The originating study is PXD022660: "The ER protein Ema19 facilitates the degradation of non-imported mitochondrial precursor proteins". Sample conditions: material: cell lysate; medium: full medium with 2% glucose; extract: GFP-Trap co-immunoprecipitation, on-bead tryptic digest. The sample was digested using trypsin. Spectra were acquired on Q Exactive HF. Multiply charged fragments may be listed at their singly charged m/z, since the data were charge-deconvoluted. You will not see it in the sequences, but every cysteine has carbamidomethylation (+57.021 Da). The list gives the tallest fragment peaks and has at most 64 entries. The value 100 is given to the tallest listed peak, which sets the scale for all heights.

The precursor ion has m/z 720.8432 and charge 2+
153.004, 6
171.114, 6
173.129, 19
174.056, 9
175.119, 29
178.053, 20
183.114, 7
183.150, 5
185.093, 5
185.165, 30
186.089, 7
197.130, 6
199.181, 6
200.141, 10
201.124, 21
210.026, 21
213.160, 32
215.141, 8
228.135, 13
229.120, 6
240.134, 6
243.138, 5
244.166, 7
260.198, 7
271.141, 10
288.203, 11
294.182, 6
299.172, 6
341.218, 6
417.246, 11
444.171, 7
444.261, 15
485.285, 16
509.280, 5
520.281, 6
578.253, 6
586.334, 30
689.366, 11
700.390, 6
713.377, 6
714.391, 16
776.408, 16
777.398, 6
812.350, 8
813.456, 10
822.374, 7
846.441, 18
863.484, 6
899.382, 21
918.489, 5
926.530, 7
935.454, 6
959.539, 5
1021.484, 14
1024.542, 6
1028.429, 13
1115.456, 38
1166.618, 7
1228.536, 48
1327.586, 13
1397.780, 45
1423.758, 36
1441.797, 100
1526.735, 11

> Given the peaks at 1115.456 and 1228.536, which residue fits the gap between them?
Spacing 113.080 -> leucine or isoleucine (L/I), residue mass 113.084.

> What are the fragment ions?
175.12 y1; 578.25 y4; 812.35 y6; 899.38 y7; 1028.43 y8; 1115.46 y9; 1228.54 y10; 213.16 b2; 185.17 a2

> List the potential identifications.
IVLSESSFWCGR 90%

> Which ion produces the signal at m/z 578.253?
The ion y4 gives the peak at m/z 578.253; it corresponds to the last 4 residues (WCGR), charge 1+.

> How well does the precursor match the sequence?
Using the theoretical m/z of 720.8506, one obtains an error of -10.3 ppm.